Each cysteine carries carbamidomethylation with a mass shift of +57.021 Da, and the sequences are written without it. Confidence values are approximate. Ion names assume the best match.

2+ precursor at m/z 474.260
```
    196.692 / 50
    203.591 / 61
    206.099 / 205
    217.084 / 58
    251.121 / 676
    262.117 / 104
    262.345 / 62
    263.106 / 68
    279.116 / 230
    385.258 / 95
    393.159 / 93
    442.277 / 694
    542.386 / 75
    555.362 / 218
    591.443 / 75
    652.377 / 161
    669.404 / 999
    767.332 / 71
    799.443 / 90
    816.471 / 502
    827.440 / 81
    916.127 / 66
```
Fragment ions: 251.121 -> a2, 262.117 -> int(FN), 279.116 -> b2, 385.258 -> y3, 393.159 -> b3, 442.277 -> y4, 555.362 -> y5, 652.377 -> y6-NH3, 669.404 -> y6, 799.443 -> y7-NH3, 816.471 -> y7
Plausible peptides: {"MFNLGPIR": 0.99}
Mods: none
Molecular formula: C43H70N12O10S
Calculated mass: 946.5059 Da
Explained intensity: 82%
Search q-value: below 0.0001
Protein match: RING-type E3 ubiquitin transferase (CTHT_0068020, G0SGY6)
Protein positions: 463-470
Observed mass: 946.505 Da
Residues whose order the peaks leave open: P6-R8

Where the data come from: The biological material was derived from Thermochaetoides thermophila. Conditions of this sample: material: purified mitochondrial complex I. The sample was digested using trypsin. How were the spectra acquired? On Orbitrap Fusion Lumos, using HCD.